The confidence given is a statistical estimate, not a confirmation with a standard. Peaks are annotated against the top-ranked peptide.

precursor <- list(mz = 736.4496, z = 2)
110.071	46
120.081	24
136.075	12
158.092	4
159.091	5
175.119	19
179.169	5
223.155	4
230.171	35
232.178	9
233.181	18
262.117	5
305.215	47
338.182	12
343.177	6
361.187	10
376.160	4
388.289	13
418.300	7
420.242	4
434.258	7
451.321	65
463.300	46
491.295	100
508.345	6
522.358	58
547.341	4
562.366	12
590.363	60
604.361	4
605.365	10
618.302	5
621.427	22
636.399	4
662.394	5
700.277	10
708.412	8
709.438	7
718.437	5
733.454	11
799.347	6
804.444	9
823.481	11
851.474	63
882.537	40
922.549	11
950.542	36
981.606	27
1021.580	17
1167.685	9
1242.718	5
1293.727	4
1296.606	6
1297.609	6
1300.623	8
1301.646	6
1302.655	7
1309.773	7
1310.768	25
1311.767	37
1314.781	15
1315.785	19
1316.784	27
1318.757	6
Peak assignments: Imm-F = 120.081, Imm-W = 159.091, int FN = 262.117, whole tag = 305.215, int VFN = 361.187, y1 = 451.321, a1 = 463.300, b1 = 491.295, y2 = 522.358, a2 = 562.366, b2 = 590.363, y3 = 621.427, a3 = 709.438, y4-NH3 = 718.437, a4 = 823.481, b4 = 851.474, y5 = 882.537, a5 = 922.549, b5 = 950.542, y6 = 981.606, b6 = 1021.580
Best candidate: [TMTpro]-WVFNVAK[TMTpro] - 0.95
Modified residues: a TMTpro tag on the N-terminus and a TMTpro tag on K7; Monoisotopic mass: 1470.8844 Da; Protein: Nucleolar RNA helicase 2 (DDX21, Q9NR30); Organism: Homo sapiens; Precursor neutral mass: 1470.885 Da; Termini: one end was not made by the enzyme; Residues whose order the peaks leave open: F3-N4

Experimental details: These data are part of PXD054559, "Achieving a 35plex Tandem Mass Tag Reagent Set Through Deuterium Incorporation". Biological source: Homo sapiens. Recorded for this sample: material: cells. The peptides come from proteins digested with trypsin. These are HCD spectra.